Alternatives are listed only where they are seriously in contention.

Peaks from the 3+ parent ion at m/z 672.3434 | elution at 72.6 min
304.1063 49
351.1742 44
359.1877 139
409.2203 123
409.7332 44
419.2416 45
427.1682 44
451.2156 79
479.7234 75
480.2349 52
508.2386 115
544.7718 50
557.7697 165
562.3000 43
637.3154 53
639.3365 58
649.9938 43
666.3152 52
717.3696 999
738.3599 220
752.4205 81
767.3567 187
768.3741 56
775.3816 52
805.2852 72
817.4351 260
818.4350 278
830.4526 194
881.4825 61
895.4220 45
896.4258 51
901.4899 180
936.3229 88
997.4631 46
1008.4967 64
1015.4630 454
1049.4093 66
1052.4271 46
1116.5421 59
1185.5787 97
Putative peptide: HC(cam)ILVDYGGVAIPNSPFR
How sure: 90%
PTMs: carbamidomethylation on C2 | Molecular formula: C91H139N25O25S | Calculated mass: 2014.0095 Da | Share of listed intensity explained: 58% | Cleavages seen: 8 of 17 | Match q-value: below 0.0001 | Observed mass: 2014.008 Da | Order taken from the database: H1-D6, P13-S15, P16-R18
Fragment assignments: 717.3696 y6, 1015.4630 b9, 738.3599 b6, 830.4526 y7, 901.4899 y8, 557.7697 b10++, 359.1877 y6++, 508.2386 b9++, 1185.5787 b11, 451.2156 b7++, 479.7234 b8++, 639.3365 y12++, 997.4631 b9-H2O, 419.2416 y3
Likely co-fragmented peptide: YDHEEMMLFPNVGFQR (3+), giving 805.2852 b6, 817.4351 y7, 936.3229 b7, 1049.4093 b8

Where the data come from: Sample species: Adineta vaga. Recorded for this sample: material: whole animal soluble protein extract. Peptides were generated by digestion with trypsin. The instrument was timsTOF Pro.